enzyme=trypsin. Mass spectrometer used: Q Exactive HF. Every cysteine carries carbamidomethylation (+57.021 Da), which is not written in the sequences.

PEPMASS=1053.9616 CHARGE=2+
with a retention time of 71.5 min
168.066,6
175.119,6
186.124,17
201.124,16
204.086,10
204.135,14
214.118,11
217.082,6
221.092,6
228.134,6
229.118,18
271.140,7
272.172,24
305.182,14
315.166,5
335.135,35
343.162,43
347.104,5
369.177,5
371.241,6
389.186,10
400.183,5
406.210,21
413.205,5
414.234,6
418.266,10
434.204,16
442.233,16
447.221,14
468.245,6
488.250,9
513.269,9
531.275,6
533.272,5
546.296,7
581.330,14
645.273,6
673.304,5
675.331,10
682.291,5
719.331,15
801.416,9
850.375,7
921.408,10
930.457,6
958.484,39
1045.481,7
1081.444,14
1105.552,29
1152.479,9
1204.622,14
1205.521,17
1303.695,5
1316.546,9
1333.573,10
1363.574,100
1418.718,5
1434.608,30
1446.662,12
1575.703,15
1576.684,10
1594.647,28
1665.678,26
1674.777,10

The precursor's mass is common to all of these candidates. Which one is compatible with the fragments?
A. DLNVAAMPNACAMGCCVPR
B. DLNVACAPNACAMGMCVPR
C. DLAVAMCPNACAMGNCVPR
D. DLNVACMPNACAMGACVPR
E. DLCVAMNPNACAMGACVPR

Option B, DLNVACAPNACAMGMCVPR. Counting the matched b and y ions gives 10 for A, 19 for B, 5 for C, 12 for D and 5 for E.

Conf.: probable
Assignments: y12 = 1363.574, b3 = 343.162, y13 = 1434.608, y14 = 1594.647, y15 = 1665.678, y2 = 272.172, b2 = 229.118, internal-NV-CO = 186.124, a2 = 201.124, b4 = 442.233, y6 = 719.331, y9 = 1081.444, internal-NV = 214.118, y8 = 921.408, b5 = 513.269, y10 = 1152.479, y7 = 850.375, internal-LN = 228.134, y4 = 531.275, a4 = 414.234, y1 = 175.119, y3 = 371.241, b6 = 673.304, a3 = 315.166, y12 2+ = 682.291
Likely co-fragmented peptide: YGNVVELQCDEGYYLTGK, 2+, precursor 1054.49. Ions: y2 = 204.135, b2 = 221.092, y3 = 305.182, b3 = 335.135, y4 = 418.266, b4 = 434.204, b5 = 533.272, y5 = 581.330, y7 = 801.416, y8 = 930.457, y9 = 1045.481, y10 = 1205.521, y11 = 1333.573, y12 = 1446.662, y13 = 1575.703, y14 = 1674.777